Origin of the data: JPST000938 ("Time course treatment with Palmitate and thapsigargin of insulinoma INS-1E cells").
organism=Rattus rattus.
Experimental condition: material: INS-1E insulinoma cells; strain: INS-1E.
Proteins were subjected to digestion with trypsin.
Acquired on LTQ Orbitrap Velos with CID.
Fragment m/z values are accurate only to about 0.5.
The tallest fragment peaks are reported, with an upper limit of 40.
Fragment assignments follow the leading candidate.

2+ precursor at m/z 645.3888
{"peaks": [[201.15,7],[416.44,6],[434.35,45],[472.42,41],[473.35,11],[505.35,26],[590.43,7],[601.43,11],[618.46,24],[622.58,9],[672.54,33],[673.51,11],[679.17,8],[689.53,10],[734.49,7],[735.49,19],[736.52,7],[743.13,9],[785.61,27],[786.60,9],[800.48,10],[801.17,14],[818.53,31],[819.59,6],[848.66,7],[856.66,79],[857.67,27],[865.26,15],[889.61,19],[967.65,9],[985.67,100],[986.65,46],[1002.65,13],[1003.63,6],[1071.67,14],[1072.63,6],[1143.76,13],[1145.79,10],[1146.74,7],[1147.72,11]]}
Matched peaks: 472.42: y4+, 601.43: y5+ +E, 672.54: y6+ +A, 785.61: y7+ +I, 856.66: y8+ +A, 434.35: b1+ +[iTRAQ8plex]-E, 505.35: b2+ +A, 618.46: b3+ +I, 689.53: b4+ +A, 818.53: b5+ +E, 889.61: b6+ +A, 1002.65: b7+ +L, 800.48: b5-H2O+, 590.43: a3+, 473.35: y4+ 13C, 673.51: y6+ 13C, 786.60: y7+ 13C, 819.59: b5+ 13C, 857.67: y8+ 13C, 1003.63: b7+ 13C
Proposed peptide: [iTRAQ8plex]-EAIAEALLR (prob. 99%)
Elemental formula: C50[13C]7H100N15[15N]O17 | Mass error: -2.1 ppm | Share of listed intensity explained: 58% | Backbone bonds with an ion: 7 of 8 | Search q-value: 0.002 | Observed mass: 1288.763 Da